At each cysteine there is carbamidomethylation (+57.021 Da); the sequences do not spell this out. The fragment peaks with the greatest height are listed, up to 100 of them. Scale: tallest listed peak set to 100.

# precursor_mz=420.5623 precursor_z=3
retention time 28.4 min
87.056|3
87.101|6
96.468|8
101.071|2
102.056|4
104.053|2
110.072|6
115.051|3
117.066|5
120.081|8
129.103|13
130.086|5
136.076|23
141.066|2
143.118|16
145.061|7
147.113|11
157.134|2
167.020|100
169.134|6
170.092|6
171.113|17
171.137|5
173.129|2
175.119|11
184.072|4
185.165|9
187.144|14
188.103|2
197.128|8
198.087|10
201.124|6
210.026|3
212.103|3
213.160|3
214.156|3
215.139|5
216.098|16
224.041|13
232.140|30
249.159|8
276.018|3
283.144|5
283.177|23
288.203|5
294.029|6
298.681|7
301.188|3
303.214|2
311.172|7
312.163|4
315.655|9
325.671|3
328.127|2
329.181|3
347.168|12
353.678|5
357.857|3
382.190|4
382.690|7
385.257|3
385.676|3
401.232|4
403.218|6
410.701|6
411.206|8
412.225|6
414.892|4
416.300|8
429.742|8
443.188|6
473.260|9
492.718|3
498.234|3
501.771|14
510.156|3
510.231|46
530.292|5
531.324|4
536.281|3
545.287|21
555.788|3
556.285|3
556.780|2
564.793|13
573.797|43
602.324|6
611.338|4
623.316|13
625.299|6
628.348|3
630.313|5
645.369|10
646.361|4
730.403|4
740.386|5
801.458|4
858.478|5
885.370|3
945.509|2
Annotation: y(1) +K = 147.113 | y(2) +R = 303.214 | y(3) +I = 416.300 | y(4) +D = 531.324 | y(5) +N = 645.369 | y(7) +GV = 801.458 | y(7)²⁺ = 401.232 | y(8) +G = 858.478 | y(8)²⁺ = 429.742 | y(9) +S = 945.509 | y(9)²⁺ = 473.260 | y(10)²⁺ +G = 501.771 | y(11)²⁺ +S = 545.287 | y(12)²⁺ +G = 573.797 | b(2) +LG = 171.113 | y(1)-H2O = 129.103 | y(1)-NH3 = 130.086 | y(5)-NH3 = 628.348 | y(11)-H2O²⁺ = 536.281 | y(12)-H2O²⁺ = 564.793 | b(7)-H2O = 498.234 | a(2) = 143.118 | immonium N = 87.056
First choice: LGSGSGGVNDIRK
Match probability: 0.99
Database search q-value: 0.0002
Precursor neutral mass: 1258.665 Da
Stretches of unproven order: G7-V8

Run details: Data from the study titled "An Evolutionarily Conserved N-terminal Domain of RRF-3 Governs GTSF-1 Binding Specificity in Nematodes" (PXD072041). The study covers Caenorhabditis briggsae and Pristionchus pacificus. Sample conditions: material: whole animals (gravid adults); genotype: wild type; treatment: IgG control (rabbit IgG); time: adult; extract: immunoprecipitation. Cleaved with trypsin. The mass spectrometer used was Q Exactive Plus, with HCD as the fragmentation method.